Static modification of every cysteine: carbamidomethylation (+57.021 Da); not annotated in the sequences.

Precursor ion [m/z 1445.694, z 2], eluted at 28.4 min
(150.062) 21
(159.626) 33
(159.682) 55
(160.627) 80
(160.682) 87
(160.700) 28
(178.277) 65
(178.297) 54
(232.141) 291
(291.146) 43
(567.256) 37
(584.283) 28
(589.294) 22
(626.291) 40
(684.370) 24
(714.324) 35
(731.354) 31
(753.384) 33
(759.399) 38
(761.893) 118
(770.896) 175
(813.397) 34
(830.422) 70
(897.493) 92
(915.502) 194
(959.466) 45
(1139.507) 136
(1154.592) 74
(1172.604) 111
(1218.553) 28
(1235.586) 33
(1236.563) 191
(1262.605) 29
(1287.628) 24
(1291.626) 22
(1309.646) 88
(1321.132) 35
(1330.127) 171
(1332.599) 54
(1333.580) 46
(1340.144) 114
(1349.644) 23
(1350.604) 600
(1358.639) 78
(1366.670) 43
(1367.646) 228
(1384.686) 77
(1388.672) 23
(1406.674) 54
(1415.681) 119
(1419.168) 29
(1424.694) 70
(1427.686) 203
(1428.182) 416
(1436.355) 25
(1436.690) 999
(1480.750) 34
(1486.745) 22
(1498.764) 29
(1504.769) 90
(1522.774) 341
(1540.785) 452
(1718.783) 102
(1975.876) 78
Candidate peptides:
1. NPPGFAFVEFEDPRDAADAVRELDGR: very high
Molecular formula: C127H188N36O42
Calculated mass: 2889.3682 Da
Explained intensity: 66%
Cleavages seen: 15 of 25
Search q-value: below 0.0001
Protein: Serine/arginine-rich splicing factor 3 (Srsf3, P84104)
Protein positions: 44-69
Observed mass: 2889.373 Da
Order taken from the database: G4-A6, F10-E11, P13-R14, A16-D18, A19-R21, E22-D24
Ions assigned: y2 +GR at 232.141 | y5 +ELD at 589.294 | y8 +AVR at 915.502 | y11 +AAD at 1172.604 | y12 +D at 1287.628 | y14 +PR at 1540.785 | y14^2 at 770.896 | y23^2 at 1291.626 | y24^2 +P at 1340.144 | y25^2 +P at 1388.672 | b6 at 584.283 | b7 +F at 731.354 | b8 +V at 830.422 | b9 +E at 959.466 | b11 +FE at 1235.586 | b12 +D at 1350.604 | b15 +PRD at 1718.783 | b18 +AAD at 1975.876 | b24^2 at 1330.127 | b25^2 +G at 1358.639 | y8-H2O at 897.493 | y11-H2O at 1154.592 | y14-H2O at 1522.774 | y14-H2O^2 at 761.893 | b3-H2O at 291.146 | b6-NH3 at 567.256 | b7-NH3 at 714.324 | b8-NH3 at 813.397 | b11-NH3 at 1218.553 | b12-H2O at 1332.599 | b12-NH3 at 1333.580 | b24-H2O^2 at 1321.132 | b25-H2O^2 at 1349.644 | p-H2O^2 at 1436.690 | PRDAAD internal at 626.291

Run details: Sample: Mus musculus. Protease for the digest: trypsin. The peptide ions were fragmented by HCD; the mass spectrometer was LTQ Orbitrap Elite.